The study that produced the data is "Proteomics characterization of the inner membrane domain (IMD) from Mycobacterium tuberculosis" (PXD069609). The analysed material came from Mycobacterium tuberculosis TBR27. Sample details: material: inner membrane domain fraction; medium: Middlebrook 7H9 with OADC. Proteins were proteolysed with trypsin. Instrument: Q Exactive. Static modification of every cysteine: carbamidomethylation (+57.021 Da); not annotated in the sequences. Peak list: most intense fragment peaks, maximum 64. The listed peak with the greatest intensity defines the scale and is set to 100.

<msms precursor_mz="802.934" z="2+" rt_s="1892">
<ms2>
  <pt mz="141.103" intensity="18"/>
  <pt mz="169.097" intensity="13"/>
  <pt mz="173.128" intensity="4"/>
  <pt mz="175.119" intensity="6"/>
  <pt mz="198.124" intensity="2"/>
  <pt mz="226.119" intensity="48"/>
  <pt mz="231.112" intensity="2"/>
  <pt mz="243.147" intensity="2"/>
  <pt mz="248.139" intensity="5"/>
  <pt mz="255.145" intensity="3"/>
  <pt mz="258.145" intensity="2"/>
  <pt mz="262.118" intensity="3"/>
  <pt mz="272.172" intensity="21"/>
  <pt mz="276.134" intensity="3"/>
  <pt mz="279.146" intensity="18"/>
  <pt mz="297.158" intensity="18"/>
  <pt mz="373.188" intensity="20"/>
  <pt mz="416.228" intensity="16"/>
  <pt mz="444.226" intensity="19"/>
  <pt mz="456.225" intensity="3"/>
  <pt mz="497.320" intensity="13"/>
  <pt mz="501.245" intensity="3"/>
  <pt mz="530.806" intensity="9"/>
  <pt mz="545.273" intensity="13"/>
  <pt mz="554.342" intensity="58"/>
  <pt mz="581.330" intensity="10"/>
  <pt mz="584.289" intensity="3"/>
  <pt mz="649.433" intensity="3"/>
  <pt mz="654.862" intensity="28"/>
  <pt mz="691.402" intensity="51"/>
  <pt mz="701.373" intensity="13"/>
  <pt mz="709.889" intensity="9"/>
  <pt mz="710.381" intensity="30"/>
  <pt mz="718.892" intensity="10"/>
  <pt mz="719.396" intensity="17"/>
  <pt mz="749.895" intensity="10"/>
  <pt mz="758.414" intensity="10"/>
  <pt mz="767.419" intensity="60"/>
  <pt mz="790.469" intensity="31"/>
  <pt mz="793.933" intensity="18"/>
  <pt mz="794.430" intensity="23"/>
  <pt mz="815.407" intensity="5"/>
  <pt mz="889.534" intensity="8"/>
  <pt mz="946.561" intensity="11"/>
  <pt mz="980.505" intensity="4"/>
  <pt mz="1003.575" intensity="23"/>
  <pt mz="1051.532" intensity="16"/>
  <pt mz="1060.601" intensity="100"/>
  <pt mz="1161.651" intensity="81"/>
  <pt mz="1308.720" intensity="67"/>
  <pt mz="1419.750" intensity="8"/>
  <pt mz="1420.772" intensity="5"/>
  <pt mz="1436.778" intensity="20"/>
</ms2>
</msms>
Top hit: APQFTGGGVVHGPKPR 0.99
PTMs: none; Molecular formula: C72H113N23O19; Matched intensity: 95%; From protein: Large ribosomal subunit protein uL4 (rplD, P9WH85); Protein's organism: Mycobacterium tuberculosis; Measured neutral mass: 1603.853 Da; Order not fixed by the main ion series: P13-K14
Peaks accounted for: a2 (141.103); b2 (169.097); y1 (175.119); internal PQ-CO (198.124); internal PQ (226.119); internal QF-CO (248.139); y2-NH3 (255.145); y2 (272.172); internal QF (276.134); b3-H2O (279.146); b3 (297.158); internal PQF (373.188); a4 (416.228); b4 (444.226); y4 (497.320); y11++ (530.806); b5 (545.273); y5 (554.342); y12++ (581.330); b6-H2O (584.289); y13++ (654.862); y6 (691.402); y14-H2O++ (709.889); y14-NH3++ (710.381); y14++ (718.892); y14++ isotope (719.396); y15-H2O++ (758.414); y15++ (767.419); y7 (790.469); precursor-H2O++ (793.933); precursor-NH3++ (794.430); b9 (815.407); y8 (889.534); y9 (946.561); y10 (1003.575); b11 (1051.532); y11 (1060.601); y12 (1161.651); y13 (1308.720); y14-NH3 (1419.750); y14-NH3 isotope (1420.772); y14 (1436.778)